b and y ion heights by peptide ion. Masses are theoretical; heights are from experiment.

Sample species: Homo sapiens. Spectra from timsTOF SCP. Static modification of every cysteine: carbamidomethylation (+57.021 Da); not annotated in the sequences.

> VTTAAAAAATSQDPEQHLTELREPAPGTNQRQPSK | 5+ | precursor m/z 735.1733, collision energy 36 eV
• 1314.66;43% y23++
• 1257.15;12% y22++
• 1080.07;33% y19++
• 857.46;48% y7
• 839.95;41% y15++
• 728.39;21% b9
• 705.36;51% y13++
• 657.36;30% b8
• 615.36;41% y5
• 586.32;46% b7
• 556.79;66% y10++
• 515.28;42% b6
• 459.26;100% y4
• 444.25;56% b5
• 373.21;44% b4
• 302.17;9% b3

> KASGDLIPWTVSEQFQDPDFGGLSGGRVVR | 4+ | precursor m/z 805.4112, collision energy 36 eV
• 1069.57;28% b10
• 982.48;100% y18++
• 780.40;57% y15++
• 716.37;74% y14++
• 685.39;76% b7
• 658.86;86% y13++

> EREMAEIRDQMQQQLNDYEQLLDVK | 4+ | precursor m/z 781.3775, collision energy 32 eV
• 1349.69;29% y11
• 1236.61;66% y10
• 1204.53;53% b19++
• 1122.57;29% y9
• 1058.48;83% b17++
• 1007.54;6% y8
• 943.95;100% b15++
• 844.48;35% y7
• 823.37;58% b13++
• 759.35;76% b12++
• 746.31;19% b6
• 739.38;46% y12++
• 715.43;37% y6
• 695.32;57% b11++
• 629.80;89% b10++
• 618.81;61% y10++
• 587.38;39% y5
• 508.25;39% b8++
• 474.29;71% y4
• 361.21;58% y3
• 358.22;26% y6++

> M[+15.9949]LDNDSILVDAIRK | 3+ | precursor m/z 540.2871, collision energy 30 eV
• 1129.66;13% y10
• 1014.63;16% y9
• 927.60;14% y8
• 814.51;30% y7
• 805.34;19% b7
• 736.41;33% y13++
• 701.43;100% y6
• 692.26;38% b6
• 679.87;9% y12++
• 622.35;36% y11++
• 605.22;40% b5
• 602.36;84% y5
• 565.33;65% y10++
• 507.82;41% y9++
• 490.20;27% b4
• 487.34;25% y4
• 416.30;33% y3
• 407.76;44% y7++
• 376.15;41% b3
• 351.22;38% y6++
• 303.21;38% y2
• 261.13;29% b2

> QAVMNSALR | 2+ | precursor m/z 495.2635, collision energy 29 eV
• 861.46;41% y8
• 790.42;23% y7
• 702.32;56% b7
• 691.36;85% y6
• 560.32;36% y5
• 446.27;59% y4
• 430.21;100% b4
• 359.24;78% y3
• 299.17;37% b3
• 288.20;76% y2

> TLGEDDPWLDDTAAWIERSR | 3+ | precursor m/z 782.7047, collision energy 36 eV
• 1066.49;38% y18++
• 1037.98;49% y17++
• 973.46;36% y16++
• 915.94;100% y15++
• 858.43;67% y14++
• 716.86;62% y12++
• 631.26;36% b6
• 516.23;30% b5
• 401.20;23% b4
• 215.14;41% b2

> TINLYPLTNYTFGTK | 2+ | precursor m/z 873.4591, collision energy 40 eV
• 1141.59;65% y10
• 830.40;43% y7
• 605.33;74% b5
• 452.25;100% y4
• 442.27;88% b4

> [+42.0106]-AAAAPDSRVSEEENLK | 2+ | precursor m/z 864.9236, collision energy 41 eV
• 1544.76;9% y14
• 1469.65;3% b14
• 1402.68;12% y12
• 1355.61;14% b13
• 1226.56;17% b12
• 1190.60;26% y10
• 1097.52;27% b11
• 968.48;20% b10
• 947.47;46% y8
• 881.45;21% b9
• 848.40;31% y7
• 782.38;14% b8
• 761.37;25% y6
• 632.32;28% y5
• 503.28;100% y4
• 374.24;69% y3
• 327.17;47% b4
• 260.20;32% y2
• 256.13;57% b3

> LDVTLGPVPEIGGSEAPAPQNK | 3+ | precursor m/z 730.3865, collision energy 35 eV
• 1647.83;5% y17
• 1134.64;15% b11
• 941.47;100% y9
• 880.96;12% y18++
• 795.46;18% b8
• 725.39;35% y7
• 697.85;44% y14++
• 654.36;43% y6
• 599.34;45% b6
• 542.32;30% b5
• 486.27;67% y4

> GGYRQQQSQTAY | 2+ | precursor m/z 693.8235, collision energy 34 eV
• 1205.57;28% b11
• 1134.53;20% b10
• 1033.48;31% b9
• 905.42;24% b8
• 825.37;15% y7
• 818.39;65% b7
• 690.33;25% b6
• 569.26;33% y5
• 562.27;32% b5
• 482.22;33% y4
• 354.17;100% y3
• 253.12;50% y2

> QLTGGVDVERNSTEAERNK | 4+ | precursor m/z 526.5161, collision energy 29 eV
• 852.42;100% y15++
• 774.37;78% y13++
• 716.86;53% y12++
• 667.33;39% y11++
• 617.34;76% y5
• 242.15;95% b2

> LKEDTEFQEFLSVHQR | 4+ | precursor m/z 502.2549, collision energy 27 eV
• 886.49;100% y7
• 863.41;36% b7
• 818.39;44% y13++
• 739.42;75% y6
• 716.35;36% b6
• 626.34;83% y5
• 587.30;47% b5
• 572.30;73% y9++
• 539.30;66% y4
• 508.27;62% y8++
• 486.26;46% b4
• 443.75;62% y7++
• 440.24;56% y3
• 371.23;91% b3
• 313.67;57% y5++
• 303.18;65% y2
• 270.16;90% y4++

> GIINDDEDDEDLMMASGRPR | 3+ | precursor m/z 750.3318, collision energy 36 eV
• 1039.94;100% y18++
• 987.39;21% b9
• 983.40;62% y17++
• 926.38;45% y16++
• 868.86;44% y15++
• 811.35;26% y14++
• 746.83;38% y13++
• 689.32;37% y12++
• 643.36;26% y6
• 631.80;30% y11++
• 513.27;10% b5
• 509.77;44% y9++
• 453.23;37% y8++
• 398.24;34% b4

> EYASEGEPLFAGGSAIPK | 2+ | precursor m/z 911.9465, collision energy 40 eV
• 1057.60;54% y11
• 766.29;56% b7
• 700.40;100% y8
• 629.36;40% y7
• 364.15;69% b3